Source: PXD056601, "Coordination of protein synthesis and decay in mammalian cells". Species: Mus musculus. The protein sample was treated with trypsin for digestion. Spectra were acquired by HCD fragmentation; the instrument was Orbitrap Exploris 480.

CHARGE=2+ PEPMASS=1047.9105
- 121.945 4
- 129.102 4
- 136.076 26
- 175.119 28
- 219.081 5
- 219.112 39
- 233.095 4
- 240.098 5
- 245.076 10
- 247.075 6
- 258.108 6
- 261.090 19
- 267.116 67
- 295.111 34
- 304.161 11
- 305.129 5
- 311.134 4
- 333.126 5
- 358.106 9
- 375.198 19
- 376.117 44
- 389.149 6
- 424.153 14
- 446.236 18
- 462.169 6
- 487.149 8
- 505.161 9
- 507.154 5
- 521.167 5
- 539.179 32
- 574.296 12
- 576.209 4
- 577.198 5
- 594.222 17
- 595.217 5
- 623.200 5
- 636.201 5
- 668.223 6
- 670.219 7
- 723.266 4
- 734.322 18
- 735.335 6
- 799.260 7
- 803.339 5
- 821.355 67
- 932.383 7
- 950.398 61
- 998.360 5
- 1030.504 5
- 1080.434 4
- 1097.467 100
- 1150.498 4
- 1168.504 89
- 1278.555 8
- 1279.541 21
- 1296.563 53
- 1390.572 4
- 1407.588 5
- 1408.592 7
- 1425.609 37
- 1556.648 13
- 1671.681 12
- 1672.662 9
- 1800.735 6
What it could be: {"YMEDMEQAFESC(+57.02)QAAER": "99%"}
Mods: carbamidomethylation on C12
Error: -3.1 ppm
Intensity explained: 89%
Cleavages seen: 15 of 16
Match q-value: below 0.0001
Protein: Protein kinase C and casein kinase II substrate protein 3 (Pacsin3, Q99JB8)
Protein positions: 220-236
Protein's organism: Mus musculus
Observed mass: 2093.806 Da
Peak annotations: 136.076 is immonium Y, 175.119 is y(1), 219.081 is int DM-CO, 219.112 is int AF, 233.095 is int ME-CO, 240.098 is int EQ-H2O, 245.076 is int ED, 247.075 is int DM, 258.108 is int EQ, 261.090 is int ME, 267.116 is a(2), 295.111 is b(2), 304.161 is y(2), 358.106 is int MED-H2O, 375.198 is y(3), 376.117 is int MED, 389.149 is int MEQ, 424.153 is b(3), 446.236 is y(4), 505.161 is int EDME, 507.154 is int MEDM, 521.167 is b(4)-H2O, 539.179 is b(4), 574.296 is y(5), 670.219 is b(5), 734.322 is y(6), 799.260 is b(6), 803.339 is y(7)-H2O, 821.355 is y(7), 932.383 is y(8)-H2O, 950.398 is y(8), 998.360 is b(8), 1080.434 is y(9)-NH3, 1097.467 is y(9), 1150.498 is y(10)-H2O, 1168.504 is y(10), 1278.555 is y(11)-H2O, 1279.541 is y(11)-NH3, 1296.563 is y(11), 1407.588 is y(12)-H2O, 1408.592 is y(12)-H2O M+1, 1425.609 is y(12), 1556.648 is y(13), 1671.681 is y(14)